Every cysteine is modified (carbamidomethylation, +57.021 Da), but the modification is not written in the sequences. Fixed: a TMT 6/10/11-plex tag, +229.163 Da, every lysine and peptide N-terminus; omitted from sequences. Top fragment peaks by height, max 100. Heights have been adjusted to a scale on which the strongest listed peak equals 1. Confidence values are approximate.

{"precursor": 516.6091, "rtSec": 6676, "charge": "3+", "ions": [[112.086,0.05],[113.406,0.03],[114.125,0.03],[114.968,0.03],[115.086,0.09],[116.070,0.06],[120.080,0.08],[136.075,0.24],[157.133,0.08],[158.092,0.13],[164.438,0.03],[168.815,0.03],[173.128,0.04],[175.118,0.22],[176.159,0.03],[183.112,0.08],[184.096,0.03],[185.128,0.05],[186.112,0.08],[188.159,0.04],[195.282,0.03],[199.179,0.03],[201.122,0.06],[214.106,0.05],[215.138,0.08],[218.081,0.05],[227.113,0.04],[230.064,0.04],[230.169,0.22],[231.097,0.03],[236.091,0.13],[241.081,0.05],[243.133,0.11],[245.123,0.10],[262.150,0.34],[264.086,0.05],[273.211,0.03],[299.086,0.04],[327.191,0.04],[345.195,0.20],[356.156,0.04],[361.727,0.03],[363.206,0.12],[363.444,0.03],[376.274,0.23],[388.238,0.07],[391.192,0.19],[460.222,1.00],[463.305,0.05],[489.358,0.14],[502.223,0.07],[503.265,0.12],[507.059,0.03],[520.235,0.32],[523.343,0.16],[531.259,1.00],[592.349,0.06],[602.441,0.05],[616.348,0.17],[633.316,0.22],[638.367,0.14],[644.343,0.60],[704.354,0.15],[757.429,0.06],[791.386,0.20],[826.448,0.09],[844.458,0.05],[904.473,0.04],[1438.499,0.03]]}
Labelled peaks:
112.086,imm(R-NH3)
157.133,AL-CO internal
158.092,y1-NH3
173.128,LS-CO internal
175.118,y1
183.112,LS-H2O internal
185.128,AL internal
201.122,LS internal
215.138,IE-CO internal
230.169,intact tag
243.133,IE internal
245.123,y2-NH3
262.150,y2
345.195,b1
391.192,y3
460.222,b2
502.223,y4-H2O
503.265,a3
520.235,y4
531.259,b3
616.348,a4
633.316,y5
644.343,b4
704.354,y6
757.429,b5
791.386,y7
826.448,b6-H2O
844.458,b6
904.473,y8
Call: DN[+0.9840]ALLSAIEESR
Confidence: 0.99
Mods: deamidation on N2; Theoretical neutral mass: 1546.8042 Da; Precursor error: +0.8 ppm; Share of listed intensity explained: 70%; Cleavages seen: 11 of 11; Organism: Homo sapiens; Residues whose order the peaks leave open: none

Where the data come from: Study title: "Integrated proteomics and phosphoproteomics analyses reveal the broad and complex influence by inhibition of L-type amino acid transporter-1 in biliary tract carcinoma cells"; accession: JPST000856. The material is from Homo sapiens. Enzyme used for proteolysis: trypsin. For these measurements the instrument was Q Exactive.